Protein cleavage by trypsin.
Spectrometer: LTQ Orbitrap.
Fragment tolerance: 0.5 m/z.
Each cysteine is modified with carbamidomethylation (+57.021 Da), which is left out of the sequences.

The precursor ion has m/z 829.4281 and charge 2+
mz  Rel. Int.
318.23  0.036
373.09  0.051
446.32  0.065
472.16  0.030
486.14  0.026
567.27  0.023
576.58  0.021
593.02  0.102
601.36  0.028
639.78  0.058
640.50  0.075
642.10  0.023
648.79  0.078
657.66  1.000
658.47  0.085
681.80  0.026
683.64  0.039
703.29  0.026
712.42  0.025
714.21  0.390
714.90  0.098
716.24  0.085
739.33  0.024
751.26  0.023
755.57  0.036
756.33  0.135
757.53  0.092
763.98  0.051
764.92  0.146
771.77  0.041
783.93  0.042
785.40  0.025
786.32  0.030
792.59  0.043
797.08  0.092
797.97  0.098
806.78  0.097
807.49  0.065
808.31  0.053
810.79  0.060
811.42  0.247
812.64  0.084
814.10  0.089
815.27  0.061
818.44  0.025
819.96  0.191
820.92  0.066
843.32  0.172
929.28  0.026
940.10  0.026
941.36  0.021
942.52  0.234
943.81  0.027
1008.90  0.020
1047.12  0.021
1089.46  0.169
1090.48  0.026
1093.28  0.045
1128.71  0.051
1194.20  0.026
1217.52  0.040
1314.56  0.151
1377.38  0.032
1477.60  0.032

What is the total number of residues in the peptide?
Residue count: 13.

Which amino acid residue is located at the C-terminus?
It is arginine (R).

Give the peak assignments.
m/z 318.23: y2
m/z 446.32: y3
m/z 756.33: y5
m/z 843.32: y6
m/z 942.52: y7
m/z 1089.46: y8
m/z 1217.52: y9
m/z 1314.56: y10
m/z 657.66: y10(2+)
m/z 714.21: y11(2+)
m/z 716.24: b6
m/z 1477.60: b12
m/z 1090.48: y8 iso1

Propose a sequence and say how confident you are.
1. TELPQFVSYFQHR(+6)	0.99